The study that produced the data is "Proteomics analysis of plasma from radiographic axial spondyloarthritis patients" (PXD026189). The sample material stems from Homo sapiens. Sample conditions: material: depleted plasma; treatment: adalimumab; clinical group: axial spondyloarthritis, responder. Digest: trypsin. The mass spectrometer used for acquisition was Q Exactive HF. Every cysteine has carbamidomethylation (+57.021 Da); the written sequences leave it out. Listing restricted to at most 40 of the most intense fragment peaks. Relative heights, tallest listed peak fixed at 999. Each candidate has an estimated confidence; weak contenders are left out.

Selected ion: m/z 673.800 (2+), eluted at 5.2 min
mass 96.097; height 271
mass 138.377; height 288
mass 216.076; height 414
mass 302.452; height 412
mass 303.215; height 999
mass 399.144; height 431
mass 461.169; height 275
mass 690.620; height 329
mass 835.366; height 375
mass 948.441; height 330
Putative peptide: TCHIQECDKR
How sure: 0.90
Modifications: only the fixed ones | Formula: C52H87N19O19S2 | Calculated mass: 1345.5867 Da | Matched intensity: 52% | Backbone bonds with an ion: 3 of 9 | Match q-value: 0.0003 | Species: Homo sapiens | Order taken from the database: T1-H3, Q5-D8, K9-R10
Fragment assignments: 303.215 = y2, 399.144 = b3, 835.366 = y6, 948.441 = y7